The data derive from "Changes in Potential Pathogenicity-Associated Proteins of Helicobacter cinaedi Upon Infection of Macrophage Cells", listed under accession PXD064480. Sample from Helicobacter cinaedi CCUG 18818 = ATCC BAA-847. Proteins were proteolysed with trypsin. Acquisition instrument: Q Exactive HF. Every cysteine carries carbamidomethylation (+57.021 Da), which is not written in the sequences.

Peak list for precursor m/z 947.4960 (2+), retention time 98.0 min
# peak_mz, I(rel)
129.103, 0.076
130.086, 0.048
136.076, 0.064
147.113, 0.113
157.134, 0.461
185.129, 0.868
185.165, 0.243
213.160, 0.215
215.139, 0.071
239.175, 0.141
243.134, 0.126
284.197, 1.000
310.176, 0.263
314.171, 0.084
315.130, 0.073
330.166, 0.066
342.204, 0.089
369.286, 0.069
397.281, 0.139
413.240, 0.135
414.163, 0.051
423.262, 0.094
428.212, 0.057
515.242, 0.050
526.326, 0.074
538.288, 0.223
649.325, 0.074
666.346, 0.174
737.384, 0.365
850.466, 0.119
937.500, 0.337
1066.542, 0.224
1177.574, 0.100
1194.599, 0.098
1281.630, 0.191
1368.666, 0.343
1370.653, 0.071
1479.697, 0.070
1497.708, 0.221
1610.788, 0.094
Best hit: AIVIESSQESLAQDIYK
Estimated confidence: 99%
Competing matches: none close
PTMs: none | Elemental formula: C83H136N20O30 | Calculated mass: 1892.9731 Da | Precursor mass error: +2.3 ppm | Explained intensity: 93% | Cleavages seen: 15 of 16 | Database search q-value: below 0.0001
Fragment assignments:
| m/z | ion |
|---|---|
| 147.11 | y1 |
| 310.18 | y2 |
| 423.26 | y3 |
| 538.29 | y4 |
| 666.35 | y5 |
| 737.38 | y6 |
| 850.47 | y7 |
| 937.50 | y8 |
| 1066.54 | y9 |
| 1194.60 | y10 |
| 1281.63 | y11 |
| 1368.67 | y12 |
| 1497.71 | y13 |
| 1610.79 | y14 |
| 185.13 | b2 |
| 284.20 | b3 |
| 397.28 | b4 |
| 526.33 | b5 |
| 129.10 | y1-H2O |
| 130.09 | y1-NH3 |
| 649.33 | y5-NH3 |
| 1177.57 | y10-NH3 |
| 1479.70 | y13-H2O |
| 157.13 | a2 |
| 369.29 | a4 |
| 185.17 | int IV-CO |
| 213.16 | int IV |
| 215.14 | int IE-CO |
| 243.13 | int IE |
| 315.13 | int AQD |
| 330.17 | int IES |
| 342.20 | int VIE |
| 428.21 | int LAQD |
| 136.08 | immonium Y |